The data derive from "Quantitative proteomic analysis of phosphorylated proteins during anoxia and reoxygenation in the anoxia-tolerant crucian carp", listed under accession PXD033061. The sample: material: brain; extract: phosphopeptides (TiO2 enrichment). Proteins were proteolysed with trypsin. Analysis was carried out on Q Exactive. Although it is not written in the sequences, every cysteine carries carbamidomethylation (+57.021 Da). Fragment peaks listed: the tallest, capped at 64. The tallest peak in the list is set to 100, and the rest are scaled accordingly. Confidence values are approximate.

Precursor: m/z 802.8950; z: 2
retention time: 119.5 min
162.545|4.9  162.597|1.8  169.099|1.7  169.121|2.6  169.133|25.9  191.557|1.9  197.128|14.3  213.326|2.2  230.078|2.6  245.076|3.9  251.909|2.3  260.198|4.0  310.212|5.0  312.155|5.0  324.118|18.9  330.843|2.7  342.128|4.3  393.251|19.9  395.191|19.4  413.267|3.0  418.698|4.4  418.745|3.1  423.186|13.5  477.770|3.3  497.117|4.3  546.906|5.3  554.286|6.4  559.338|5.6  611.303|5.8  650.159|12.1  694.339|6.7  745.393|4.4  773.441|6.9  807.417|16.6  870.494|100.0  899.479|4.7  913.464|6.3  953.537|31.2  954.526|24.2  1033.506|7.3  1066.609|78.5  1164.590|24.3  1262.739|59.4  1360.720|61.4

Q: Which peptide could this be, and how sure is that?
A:
#1 EDPVLT(ph)PVDDAIIK | 99%

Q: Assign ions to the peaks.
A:
870.494,y(8)
1066.609,y(10)-H3PO4
1360.720,y(12)
1262.739,y(12)-H3PO4
953.537,y(9)-H3PO4
169.133,int PV-CO
1164.590,y(10)
324.118,b(3)-H2O
197.128,int PV
423.186,b(4)-H2O
1033.506,y(9)-H2O
773.441,y(7)
554.286,b(5)
611.303,int PVDDAI
559.338,y(5)
312.155,int DPV
310.212,int PVL
342.128,b(3)
260.198,y(2)
245.076,b(2)

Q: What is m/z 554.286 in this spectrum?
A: The ion observed at m/z 554.286 is b(5). It represents the first 5 residues (EDPVL), charge 1+.

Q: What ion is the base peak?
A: That peak, m/z 870.494, is y(8): the last 8 residues (PVDDAIIK), charge 1+.

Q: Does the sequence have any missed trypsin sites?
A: The peptide contains none.